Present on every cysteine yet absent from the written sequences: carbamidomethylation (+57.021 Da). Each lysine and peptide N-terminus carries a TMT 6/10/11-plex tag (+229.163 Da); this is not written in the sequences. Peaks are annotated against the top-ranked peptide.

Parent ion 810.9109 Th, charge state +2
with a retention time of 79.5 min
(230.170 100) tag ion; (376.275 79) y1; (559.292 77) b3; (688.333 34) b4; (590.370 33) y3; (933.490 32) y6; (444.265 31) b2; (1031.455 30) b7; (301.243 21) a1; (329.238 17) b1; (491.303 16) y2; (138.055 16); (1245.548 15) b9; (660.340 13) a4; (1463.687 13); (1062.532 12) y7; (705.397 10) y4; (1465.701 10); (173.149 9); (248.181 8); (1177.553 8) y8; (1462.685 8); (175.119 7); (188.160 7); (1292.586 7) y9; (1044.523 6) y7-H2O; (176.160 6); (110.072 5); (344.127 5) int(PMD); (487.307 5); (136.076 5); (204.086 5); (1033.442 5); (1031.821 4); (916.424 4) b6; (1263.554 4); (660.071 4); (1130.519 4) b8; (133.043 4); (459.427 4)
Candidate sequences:
* VDDEPMDVDK (99%)
Modified residues: only the fixed ones
Calculated mass: 1619.8118 Da
Precursor mass error: -2.8 ppm
Cleavages seen: 8 of 9
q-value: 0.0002
Protein: Protein Red (Ik, Q9Z1M8)
Order not fixed by the main ion series: P5-M6

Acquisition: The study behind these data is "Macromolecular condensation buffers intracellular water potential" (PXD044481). The sample material stems from Mus musculus. The peptides come from proteins digested with trypsin. The peptide ions were fragmented by HCD; the mass spectrometer was Q Exactive.